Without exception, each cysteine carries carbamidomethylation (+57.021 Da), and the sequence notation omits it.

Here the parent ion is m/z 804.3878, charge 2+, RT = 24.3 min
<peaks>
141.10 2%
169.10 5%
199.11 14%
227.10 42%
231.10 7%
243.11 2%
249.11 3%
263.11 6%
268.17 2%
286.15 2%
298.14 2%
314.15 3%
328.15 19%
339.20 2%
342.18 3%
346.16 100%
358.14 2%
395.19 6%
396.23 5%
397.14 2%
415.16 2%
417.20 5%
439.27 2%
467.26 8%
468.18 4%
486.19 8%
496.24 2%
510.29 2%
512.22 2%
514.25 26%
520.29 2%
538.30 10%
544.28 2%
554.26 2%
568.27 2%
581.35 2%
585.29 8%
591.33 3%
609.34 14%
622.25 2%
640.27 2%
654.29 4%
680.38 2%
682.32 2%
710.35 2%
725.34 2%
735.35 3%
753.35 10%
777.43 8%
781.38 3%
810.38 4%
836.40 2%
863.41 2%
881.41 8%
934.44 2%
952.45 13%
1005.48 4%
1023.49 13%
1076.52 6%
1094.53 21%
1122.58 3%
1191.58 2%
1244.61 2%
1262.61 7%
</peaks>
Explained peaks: {"y2": 249.11, "y3": 346.16, "y4": 417.20, "y5": 514.25, "y6": 585.29, "y13": 1122.58, "b4": 243.11, "b5": 314.15, "b7": 486.19, "b9": 640.27, "b10": 753.35, "b11": 810.38, "b12": 881.41, "b13": 952.45, "b14": 1023.49, "b15": 1094.53, "b16": 1191.58, "b17": 1262.61, "y2-H2O": 231.10, "y3-H2O": 328.15, "y5-H2O": 496.24, "b7-H2O": 468.18, "b10-H2O": 735.35, "b12-H2O": 863.41, "b13-H2O": 934.44, "b14-H2O": 1005.48, "b15-H2O": 1076.52, "b17-H2O": 1244.61, "a5": 286.15, "internal AP-CO": 141.10, "internal AP": 169.10, "internal PE-CO": 199.11, "internal PE": 227.10, "internal PGL": 268.17, "internal APE": 298.14, "internal PAPE": 395.19, "internal PGLGA": 396.23, "internal PGLGAA": 467.26}
Candidate peptides:
1. AGGGAGDPGLGAAAAPAPET 99%
Chemical formula: C67H106N20O26 | Share of listed intensity explained: 82% | Cleavages seen: 13 of 19 | Precursor neutral mass: 1606.761 Da

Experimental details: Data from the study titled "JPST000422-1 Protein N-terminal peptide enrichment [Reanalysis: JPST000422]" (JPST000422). enzyme=trypsin. Instrument used: Orbitrap Fusion Lumos.